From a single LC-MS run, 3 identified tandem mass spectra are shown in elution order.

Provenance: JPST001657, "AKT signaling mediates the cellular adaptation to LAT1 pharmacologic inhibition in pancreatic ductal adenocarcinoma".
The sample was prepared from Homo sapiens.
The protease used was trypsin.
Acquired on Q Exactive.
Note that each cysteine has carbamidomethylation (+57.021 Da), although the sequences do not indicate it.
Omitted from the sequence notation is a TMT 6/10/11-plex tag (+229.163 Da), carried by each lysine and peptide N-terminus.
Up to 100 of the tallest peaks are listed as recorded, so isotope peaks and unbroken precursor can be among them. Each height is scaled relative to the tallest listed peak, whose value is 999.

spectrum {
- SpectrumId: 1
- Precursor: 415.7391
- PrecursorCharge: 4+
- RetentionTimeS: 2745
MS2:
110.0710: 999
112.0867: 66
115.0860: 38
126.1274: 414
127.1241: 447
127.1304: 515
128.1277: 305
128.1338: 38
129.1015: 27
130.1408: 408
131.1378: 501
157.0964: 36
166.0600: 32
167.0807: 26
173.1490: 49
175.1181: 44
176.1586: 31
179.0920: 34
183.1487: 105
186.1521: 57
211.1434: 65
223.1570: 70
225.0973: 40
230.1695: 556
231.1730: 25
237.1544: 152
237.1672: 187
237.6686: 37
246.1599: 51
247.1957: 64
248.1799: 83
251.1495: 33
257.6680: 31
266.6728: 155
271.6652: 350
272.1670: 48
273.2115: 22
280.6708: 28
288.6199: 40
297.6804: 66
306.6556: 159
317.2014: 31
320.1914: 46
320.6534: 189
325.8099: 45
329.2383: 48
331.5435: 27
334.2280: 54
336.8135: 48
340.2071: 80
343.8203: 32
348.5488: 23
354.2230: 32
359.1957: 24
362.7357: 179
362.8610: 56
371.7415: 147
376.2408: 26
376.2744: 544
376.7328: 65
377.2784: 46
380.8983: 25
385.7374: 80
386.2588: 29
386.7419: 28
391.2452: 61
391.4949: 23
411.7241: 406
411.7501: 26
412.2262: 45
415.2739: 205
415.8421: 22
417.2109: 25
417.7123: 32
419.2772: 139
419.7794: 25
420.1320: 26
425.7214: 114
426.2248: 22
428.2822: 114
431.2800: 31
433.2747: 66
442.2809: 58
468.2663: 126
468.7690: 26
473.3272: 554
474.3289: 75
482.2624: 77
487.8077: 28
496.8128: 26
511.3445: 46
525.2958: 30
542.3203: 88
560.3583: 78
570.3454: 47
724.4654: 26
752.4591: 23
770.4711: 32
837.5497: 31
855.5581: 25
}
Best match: SRS(+79.97)PIIHSPK
Posterior probability: 99%
Molecular formula: C65[13C]8H125N18[15N]2O21P; Precursor mass error: -0.1 ppm; Matched intensity: 67%; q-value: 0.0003
Assigned peaks:
* 376.2744 = y1
* 473.3272 = y2
* 237.1672 = y2 2+
* 560.3583 = y3
* 317.2014 = b1
* 237.1544 = b2 2+
* 320.6534 = b3 2+
* 425.7214 = b5 2+
* 482.2624 = b6 2+
* 340.2071 = y4-H2O 2+
* 542.3203 = b3-H3PO4
* 271.6652 = b3-H3PO4 2+
* 320.1914 = b4-H3PO4 2+
* 752.4591 = b5-H3PO4
* 376.7328 = b5-H3PO4 2+
* 433.2747 = b6-H3PO4 2+
* 391.2452 = p-H3PO4 4+
* 183.1487 = int. PI-CO
* 211.1434 = int. PI
* 225.0973 = int. HS
* 251.1495 = int. IH
* 110.0710 = imm. H
* 112.0867 = imm. R-NH3
* 230.1695 = intact tag
* 126.1274 = reporter
* 127.1241 = reporter
* 127.1304 = reporter
* 128.1277 = reporter
* 128.1338 = reporter
* 130.1408 = reporter
* 131.1378 = reporter
* 231.1730 = intact tag 13C
* 237.6686 = y2 2+ 13C
* 272.1670 = b3-H3PO4 2+ 13C
* 377.2784 = y1 13C
* 391.4949 = p-H3PO4 4+ 13C
* 426.2248 = b5 2+ 13C
* 474.3289 = y2 13C

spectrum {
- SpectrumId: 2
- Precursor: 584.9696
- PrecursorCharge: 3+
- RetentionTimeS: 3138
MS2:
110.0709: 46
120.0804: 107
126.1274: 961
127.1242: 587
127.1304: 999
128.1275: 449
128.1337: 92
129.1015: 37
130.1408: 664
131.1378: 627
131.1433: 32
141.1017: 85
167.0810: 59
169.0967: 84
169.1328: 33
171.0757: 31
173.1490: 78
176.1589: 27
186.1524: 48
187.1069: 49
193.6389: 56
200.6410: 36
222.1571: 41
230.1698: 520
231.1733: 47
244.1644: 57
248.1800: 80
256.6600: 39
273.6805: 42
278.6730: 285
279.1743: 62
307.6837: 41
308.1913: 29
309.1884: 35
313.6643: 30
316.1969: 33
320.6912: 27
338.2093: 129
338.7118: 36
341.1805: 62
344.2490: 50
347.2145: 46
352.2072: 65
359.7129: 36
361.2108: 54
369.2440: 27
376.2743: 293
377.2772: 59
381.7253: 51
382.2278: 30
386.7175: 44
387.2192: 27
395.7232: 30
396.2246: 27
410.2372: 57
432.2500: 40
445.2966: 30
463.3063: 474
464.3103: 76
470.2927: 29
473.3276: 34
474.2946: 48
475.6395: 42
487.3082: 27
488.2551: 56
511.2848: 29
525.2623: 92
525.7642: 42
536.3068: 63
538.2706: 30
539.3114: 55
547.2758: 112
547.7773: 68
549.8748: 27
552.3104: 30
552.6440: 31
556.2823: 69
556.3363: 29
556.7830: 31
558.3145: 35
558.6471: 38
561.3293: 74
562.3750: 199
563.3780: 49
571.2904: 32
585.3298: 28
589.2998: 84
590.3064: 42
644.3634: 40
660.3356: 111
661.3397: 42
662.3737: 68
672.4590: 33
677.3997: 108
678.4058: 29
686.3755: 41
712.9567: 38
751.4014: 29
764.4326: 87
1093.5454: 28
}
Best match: RTS(+79.97)FSTSDVSK
Posterior probability: 95%
Molecular formula: C66[13C]8H124N17[15N]2O27P; Precursor mass error: +0.5 ppm; Matched intensity: 71%
Assigned peaks:
* 376.2743 = y1
* 463.3063 = y2
* 562.3750 = y3
* 677.3997 = y4
* 764.4326 = y5
* 193.6389 = b1 2+
* 244.1644 = b2 2+
* 445.2966 = y2-H2O
* 470.2927 = b2-NH3
* 556.3363 = b3-H3PO4
* 278.6730 = b3-H3PO4 2+
* 352.2072 = b4-H3PO4 2+
* 395.7232 = b5-H3PO4 2+
* 1093.5454 = b8-H3PO4
* 547.2758 = b8-H3PO4 2+
* 552.3104 = p-H3PO4 3+
* 120.0804 = imm. F
* 230.1698 = intact tag
* 126.1274 = reporter
* 127.1242 = reporter
* 127.1304 = reporter
* 128.1275 = reporter
* 128.1337 = reporter
* 130.1408 = reporter
* 131.1378 = reporter
* 131.1433 = reporter
* 231.1733 = intact tag 13C
* 279.1743 = b3-H3PO4 2+ 13C
* 377.2772 = y1 13C
* 396.2246 = b5-H3PO4 2+ 13C
* 464.3103 = y2 13C
* 547.7773 = b8-H3PO4 2+ 13C
* 552.6440 = p-H3PO4 3+ 13C
* 563.3780 = y3 13C
* 678.4058 = y4 13C

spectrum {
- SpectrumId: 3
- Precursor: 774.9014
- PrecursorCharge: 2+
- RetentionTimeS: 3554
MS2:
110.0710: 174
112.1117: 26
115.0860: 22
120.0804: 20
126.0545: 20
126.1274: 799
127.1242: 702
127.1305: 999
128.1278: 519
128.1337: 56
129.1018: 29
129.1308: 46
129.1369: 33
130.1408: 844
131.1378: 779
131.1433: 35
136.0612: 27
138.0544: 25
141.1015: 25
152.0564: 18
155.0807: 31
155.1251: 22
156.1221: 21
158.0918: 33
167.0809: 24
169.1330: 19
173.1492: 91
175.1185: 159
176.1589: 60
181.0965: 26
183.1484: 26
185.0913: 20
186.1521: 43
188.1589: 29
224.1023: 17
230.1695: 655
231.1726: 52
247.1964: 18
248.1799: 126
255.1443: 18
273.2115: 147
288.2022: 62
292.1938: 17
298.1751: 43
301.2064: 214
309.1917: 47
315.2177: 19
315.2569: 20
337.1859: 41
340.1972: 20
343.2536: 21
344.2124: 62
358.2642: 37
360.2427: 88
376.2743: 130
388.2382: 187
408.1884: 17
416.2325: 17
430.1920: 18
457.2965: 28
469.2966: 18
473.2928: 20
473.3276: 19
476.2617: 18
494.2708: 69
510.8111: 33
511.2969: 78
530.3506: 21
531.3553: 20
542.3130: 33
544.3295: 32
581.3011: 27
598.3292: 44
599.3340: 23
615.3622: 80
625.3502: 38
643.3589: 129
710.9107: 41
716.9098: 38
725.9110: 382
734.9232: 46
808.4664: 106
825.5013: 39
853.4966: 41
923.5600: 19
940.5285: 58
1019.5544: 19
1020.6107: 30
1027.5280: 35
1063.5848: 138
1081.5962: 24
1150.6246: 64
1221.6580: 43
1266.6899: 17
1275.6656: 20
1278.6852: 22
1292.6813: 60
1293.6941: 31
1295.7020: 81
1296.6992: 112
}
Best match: ASPGTPLSPGS(+79.97)LR
Posterior probability: 95%
Molecular formula: C61[13C]4H111N17[15N]O23P; Precursor mass error: -1.9 ppm; Matched intensity: 77%; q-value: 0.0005
Assigned peaks:
* 175.1185 = y1
* 288.2022 = y2
* 301.2064 = b1
* 388.2382 = b2
* 542.3130 = b4
* 643.3589 = b5
* 853.4966 = b7
* 940.5285 = b8
* 158.0918 = y1-NH3
* 511.2969 = y5-H3PO4
* 598.3292 = y6-H3PO4
* 808.4664 = y8-H3PO4
* 1063.5848 = y11-H3PO4
* 1150.6246 = y12-H3PO4
* 625.3502 = b5-H2O
* 273.2115 = a1
* 360.2427 = a2
* 457.2965 = a3
* 615.3622 = a5
* 825.5013 = a7
* 725.9110 = p-H3PO4 2+
* 298.1751 = int. PLS
* 230.1695 = intact tag
* 126.1274 = reporter
* 127.1242 = reporter
* 127.1305 = reporter
* 128.1278 = reporter
* 128.1337 = reporter
* 129.1308 = reporter
* 129.1369 = reporter
* 130.1408 = reporter
* 131.1378 = reporter
* 131.1433 = reporter
* 231.1726 = intact tag 13C
* 599.3340 = y6-H3PO4 13C